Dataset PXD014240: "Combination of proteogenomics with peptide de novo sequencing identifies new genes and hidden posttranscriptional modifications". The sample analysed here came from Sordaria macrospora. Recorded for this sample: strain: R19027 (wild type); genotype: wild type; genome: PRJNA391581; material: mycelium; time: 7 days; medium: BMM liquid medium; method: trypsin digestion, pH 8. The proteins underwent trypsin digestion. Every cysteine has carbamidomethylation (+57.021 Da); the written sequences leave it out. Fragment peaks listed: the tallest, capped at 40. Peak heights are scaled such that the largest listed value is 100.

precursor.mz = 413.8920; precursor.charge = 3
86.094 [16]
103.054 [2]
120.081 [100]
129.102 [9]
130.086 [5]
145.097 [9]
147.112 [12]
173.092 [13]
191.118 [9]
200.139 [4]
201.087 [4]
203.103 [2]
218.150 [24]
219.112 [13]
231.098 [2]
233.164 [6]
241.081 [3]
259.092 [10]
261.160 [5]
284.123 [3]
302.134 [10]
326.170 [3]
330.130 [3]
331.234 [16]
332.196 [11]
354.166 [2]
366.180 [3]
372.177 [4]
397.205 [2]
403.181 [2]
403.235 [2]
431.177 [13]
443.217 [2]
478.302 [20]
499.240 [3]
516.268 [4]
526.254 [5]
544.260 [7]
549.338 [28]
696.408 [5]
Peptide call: TAEELFAFLAK, 99%
Elemental formula: C59H90N12O17 | Precursor error: -0.4 ppm | Intensity explained: 96% | Bond coverage: 9 of 10 | Organism: Sordaria macrospora | Observed mass: 1238.654 Da | Residues whose order the peaks leave open: T1-A2
Marked peaks: 86.094 = immonium L/I | 120.081 = immonium F | 129.102 = y1-H2O | 130.086 = y1-NH3 | 145.097 = a2 | 147.112 = y1 | 173.092 = b2 | 191.118 = int FA-CO | 200.139 = y2-H2O | 201.087 = int AE | 218.150 = y2 | 219.112 = int FA | 231.098 = int EE-CO | 233.164 = int LF-CO | 241.081 = int EE-H2O | 259.092 = int EE | 261.160 = int LF | 284.123 = b3-H2O | 302.134 = b3 | 330.130 = int AEE | 331.234 = y3 | 332.196 = int LFA | 354.166 = int EEL-H2O | 366.180 = int FAF | 372.177 = int EEL | 403.181 = a4 | 403.235 = int AFLA | 431.177 = b4 | 478.302 = y4 | 516.268 = a5 | 526.254 = b5-H2O | 544.260 = b5 | 549.338 = y5 | 696.408 = y6